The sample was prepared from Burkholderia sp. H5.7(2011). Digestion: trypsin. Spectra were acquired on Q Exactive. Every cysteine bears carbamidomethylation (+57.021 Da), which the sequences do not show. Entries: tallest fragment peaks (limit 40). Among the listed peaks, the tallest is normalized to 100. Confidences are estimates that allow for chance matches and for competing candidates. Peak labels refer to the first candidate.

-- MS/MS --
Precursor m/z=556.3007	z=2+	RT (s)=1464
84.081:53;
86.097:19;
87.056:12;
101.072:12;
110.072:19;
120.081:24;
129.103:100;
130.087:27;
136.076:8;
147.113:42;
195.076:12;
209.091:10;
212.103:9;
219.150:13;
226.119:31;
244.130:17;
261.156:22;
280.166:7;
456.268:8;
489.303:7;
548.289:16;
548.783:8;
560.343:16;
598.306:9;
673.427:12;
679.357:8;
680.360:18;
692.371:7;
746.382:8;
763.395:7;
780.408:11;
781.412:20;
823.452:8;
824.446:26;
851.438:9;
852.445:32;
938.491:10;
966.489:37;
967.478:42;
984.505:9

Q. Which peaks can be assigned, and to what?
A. 147.113 [y1 +K], 261.156 [y2 +N], 679.357 [b5], 780.408 [b6 +T], 851.438 [b7 +A], 129.103 [y1-H2O], 130.087 [y1-NH3], 244.130 [y2-NH3], 219.150 [a2], 823.452 [a7], 84.081 [K-NH3 immonium], 87.056 [N immonium], 120.081 [F immonium]

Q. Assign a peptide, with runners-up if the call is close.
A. FVRFETANK
Probability: 0.99